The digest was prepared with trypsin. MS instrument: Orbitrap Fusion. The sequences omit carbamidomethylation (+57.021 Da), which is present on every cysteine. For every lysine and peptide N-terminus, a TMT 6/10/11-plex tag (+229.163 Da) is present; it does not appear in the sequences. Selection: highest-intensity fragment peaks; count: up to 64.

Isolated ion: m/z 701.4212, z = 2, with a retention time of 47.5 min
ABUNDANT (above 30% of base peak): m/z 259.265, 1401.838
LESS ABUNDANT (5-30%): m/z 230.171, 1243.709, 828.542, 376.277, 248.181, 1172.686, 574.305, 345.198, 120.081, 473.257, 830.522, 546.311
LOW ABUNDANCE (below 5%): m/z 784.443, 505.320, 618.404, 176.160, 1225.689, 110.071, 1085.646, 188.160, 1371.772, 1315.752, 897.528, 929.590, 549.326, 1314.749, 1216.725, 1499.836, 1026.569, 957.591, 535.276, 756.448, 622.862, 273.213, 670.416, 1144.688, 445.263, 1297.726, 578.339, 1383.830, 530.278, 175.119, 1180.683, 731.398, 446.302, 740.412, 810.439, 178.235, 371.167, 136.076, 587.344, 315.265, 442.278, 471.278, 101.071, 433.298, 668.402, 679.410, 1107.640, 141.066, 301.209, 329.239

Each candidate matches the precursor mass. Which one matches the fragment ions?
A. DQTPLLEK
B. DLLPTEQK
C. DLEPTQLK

Candidate A: DQTPLLEK.

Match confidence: confident, 99%
Fragment assignments: 101.071 -> Imm-Q | 230.171 -> cleaved tag | 345.198 -> b1 | 376.277 -> y1 | 445.263 -> a2 | 473.257 -> b2 | 505.320 -> y2 | 546.311 -> a3 | 574.305 -> b3 | 618.404 -> y3 | 756.448 -> a5 | 784.443 -> b5 | 828.542 -> y5 | 897.528 -> b6 | 929.590 -> y6 | 1026.569 -> b7 | 1401.838 -> precursor